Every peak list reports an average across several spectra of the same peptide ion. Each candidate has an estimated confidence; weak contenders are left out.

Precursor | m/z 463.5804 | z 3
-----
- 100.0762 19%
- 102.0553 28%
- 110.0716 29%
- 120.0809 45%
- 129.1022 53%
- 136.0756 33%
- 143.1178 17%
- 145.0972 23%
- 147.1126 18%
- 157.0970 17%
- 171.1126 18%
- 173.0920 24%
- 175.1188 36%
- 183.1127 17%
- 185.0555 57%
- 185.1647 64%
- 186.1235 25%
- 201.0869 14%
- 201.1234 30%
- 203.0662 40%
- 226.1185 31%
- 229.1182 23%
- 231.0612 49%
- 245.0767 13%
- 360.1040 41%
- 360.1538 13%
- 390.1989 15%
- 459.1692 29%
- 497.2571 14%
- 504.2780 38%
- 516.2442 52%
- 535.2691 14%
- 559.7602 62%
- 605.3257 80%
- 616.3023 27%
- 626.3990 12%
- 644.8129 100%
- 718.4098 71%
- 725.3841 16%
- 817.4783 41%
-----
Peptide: DDEVIVLTGKDKG, probability 99%
Modifications: none | Explained intensity: 33% | Source protein: Large ribosomal subunit protein uL24 (rplX, P60624) | Residues: 8-20
Fragment matches: 605.3257 is y6, 718.4098 is y7, 231.0612 is b2, 817.4783 is y8, 360.1040 is b3, 203.0662 is a2, 504.2780 is y5, 459.1692 is b4, 102.0553 is imm. E, 186.1235 is y2-H2O

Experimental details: Biological source: Escherichia coli. Fragmentation = HCD.